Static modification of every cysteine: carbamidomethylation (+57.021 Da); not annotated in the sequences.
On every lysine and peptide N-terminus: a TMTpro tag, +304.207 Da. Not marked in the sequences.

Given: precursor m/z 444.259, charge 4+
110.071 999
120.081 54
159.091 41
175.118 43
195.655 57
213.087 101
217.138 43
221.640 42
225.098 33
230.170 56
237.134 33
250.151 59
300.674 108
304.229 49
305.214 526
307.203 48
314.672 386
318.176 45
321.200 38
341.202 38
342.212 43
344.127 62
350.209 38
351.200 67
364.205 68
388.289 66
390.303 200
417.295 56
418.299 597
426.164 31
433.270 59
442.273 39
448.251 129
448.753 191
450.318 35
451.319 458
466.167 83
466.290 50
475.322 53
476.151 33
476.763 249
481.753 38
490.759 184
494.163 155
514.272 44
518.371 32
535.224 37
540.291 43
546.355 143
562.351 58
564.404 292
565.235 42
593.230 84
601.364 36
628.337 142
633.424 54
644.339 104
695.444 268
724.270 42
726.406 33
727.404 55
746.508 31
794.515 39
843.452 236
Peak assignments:
imm H	110.071
b1+	418.299
tag ion	305.214
y1+	451.319
y2+	564.404
y3+	695.444
b6+	843.452
a1+	390.303
b7++	490.759
y5++	466.290
b8++	540.291
y4+	794.515
b7-H2O++	481.753
internal HV	237.134
internal PS[Dehydrated]GSD	426.164
Putative peptide: LPS[Dehydrated]GSDHVMLK (toss-up, 55%); LPSGS[Dehydrated]DHVMLK (long shot, 15%); LPSGSD[Dehydrated]HVMLK (long shot, 15%); none of these (long shot, 15%)
Organism: Homo sapiens

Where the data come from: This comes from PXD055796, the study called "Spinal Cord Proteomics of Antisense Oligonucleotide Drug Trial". The sample was obtained from Homo sapiens. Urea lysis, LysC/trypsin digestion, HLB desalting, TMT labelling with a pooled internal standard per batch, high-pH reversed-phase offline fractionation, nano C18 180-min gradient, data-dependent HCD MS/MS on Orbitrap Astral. Proteins were digested with trypsin. Measured on Orbitrap Astral (HCD).